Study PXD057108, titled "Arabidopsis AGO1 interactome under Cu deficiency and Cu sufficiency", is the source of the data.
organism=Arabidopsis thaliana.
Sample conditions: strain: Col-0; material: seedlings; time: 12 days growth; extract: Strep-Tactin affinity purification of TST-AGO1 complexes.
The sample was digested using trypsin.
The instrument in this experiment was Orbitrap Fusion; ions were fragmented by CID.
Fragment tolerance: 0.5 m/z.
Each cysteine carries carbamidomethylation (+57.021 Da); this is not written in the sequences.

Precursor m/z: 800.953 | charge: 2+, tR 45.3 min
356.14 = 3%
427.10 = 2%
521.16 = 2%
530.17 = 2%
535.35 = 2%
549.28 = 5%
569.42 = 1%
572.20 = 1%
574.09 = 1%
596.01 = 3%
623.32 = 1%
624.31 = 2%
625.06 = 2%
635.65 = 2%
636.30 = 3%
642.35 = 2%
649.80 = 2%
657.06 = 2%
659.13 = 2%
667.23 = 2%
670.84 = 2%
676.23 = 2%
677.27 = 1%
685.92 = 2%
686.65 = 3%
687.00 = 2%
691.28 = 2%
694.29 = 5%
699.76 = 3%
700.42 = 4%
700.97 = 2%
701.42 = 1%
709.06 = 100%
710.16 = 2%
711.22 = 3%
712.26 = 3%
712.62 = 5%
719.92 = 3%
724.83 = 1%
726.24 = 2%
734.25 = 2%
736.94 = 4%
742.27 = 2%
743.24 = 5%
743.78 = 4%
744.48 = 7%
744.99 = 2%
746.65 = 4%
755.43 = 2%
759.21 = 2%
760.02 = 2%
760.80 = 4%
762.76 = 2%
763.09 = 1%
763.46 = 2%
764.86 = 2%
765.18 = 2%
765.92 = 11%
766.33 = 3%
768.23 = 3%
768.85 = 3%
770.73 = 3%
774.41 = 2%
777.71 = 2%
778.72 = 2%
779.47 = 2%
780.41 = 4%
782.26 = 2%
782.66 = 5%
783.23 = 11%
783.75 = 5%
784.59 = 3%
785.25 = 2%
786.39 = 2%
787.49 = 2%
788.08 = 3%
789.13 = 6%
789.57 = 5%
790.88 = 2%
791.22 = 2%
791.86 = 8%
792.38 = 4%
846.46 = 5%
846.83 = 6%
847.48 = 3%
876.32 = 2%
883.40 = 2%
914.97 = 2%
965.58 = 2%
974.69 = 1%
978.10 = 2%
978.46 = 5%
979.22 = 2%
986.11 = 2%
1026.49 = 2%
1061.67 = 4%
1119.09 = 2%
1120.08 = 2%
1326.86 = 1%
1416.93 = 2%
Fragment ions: [(535.35, "y4"), (636.30, "y5 +T"), (846.46, "y7 +PI"), (1061.67, "y9 +SQ"), (596.01, "y10(2+) +E"), (709.06, "y12(2+) +PE"), (744.48, "y13(2+) +A"), (755.43, "b7"), (965.58, "b9 +PI")]
Likeliest peptide: LAPEESQPITFLKK
Reliability: 0.99
Theoretical neutral mass: 1599.8872 Da | Matched intensity: 34% | Backbone bonds with an ion: 7 of 13 | Measured neutral mass: 1599.891 Da | Order taken from the database: P3-E4, S6-Q7, P8-I9, F11-K14